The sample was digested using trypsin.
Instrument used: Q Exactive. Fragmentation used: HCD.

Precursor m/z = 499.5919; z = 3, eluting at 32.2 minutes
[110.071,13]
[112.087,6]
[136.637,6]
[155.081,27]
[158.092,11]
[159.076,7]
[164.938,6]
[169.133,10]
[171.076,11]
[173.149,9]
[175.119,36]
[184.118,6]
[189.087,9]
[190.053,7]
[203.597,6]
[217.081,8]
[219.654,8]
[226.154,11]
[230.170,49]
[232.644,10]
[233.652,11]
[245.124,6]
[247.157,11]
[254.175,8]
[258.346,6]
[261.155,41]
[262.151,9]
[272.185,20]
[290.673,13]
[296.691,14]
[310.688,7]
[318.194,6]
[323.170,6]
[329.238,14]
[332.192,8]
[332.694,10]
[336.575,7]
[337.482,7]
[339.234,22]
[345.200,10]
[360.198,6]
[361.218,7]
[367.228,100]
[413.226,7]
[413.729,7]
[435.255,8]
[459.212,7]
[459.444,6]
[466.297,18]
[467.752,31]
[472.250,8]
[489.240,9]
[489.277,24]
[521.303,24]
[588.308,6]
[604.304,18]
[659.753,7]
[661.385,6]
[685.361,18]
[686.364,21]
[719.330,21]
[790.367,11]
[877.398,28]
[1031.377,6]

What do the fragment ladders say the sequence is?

The precursor is at m/z 499.5919, its charge is 3+, and its neutral mass is 1495.754 Da.

The y ions, taken from the C-terminus, build up from water plus a proton (19.018):
y1 175.119: +156.101 = R
y2 262.151: +87.032 = S
y3 361.218: +99.067 = V
y4 489.277: +128.059 = Q
y5 604.304: +115.027 = D
y6 719.330: +115.026 = D
y7 790.367: +71.037 = A
y8 877.398: +87.031 = S
Spacing between the final y ion and MH+: 619.36 = a stretch of undetermined residues

The b series is read from the N-terminus and starts from a proton (1.007):
b1 367.228: +366.221 = H with the terminal +229.16
b3 521.303: +154.075 = maybe G + P; order not shown

Given the precursor mass, the b ion at 521.303 and the y ion at 877.398 break bonds that are 99.07 apart: V

Sequence with mass gaps: (+229.16)-H<gap 154.075>VSADDQVSR.

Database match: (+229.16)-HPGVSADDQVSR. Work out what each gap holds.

- PG: calculated 154.074, observed 154.075
Total: 1495.758 Da calculated, 1495.754 Da from the precursor.

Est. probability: 99%
Peak labels: 110.07 = immonium H, 112.09 = immonium R-17, 155.08 = internal-PG, 158.09 = y1-17, 159.08 = internal-SA, 175.12 = y1, 184.12 = b1^2, 230.17 = tag ion, 232.64 = b2^2, 245.12 = y2-17, 261.16 = b3^2, 262.15 = y2, 310.69 = b4^2, 339.23 = a1, 345.20 = b5-18^2, 361.22 = y3, 367.23 = b1, 472.25 = y4-17, 489.28 = y4, 521.30 = b3, 604.30 = y5, 719.33 = y6, 790.37 = y7, 877.40 = y8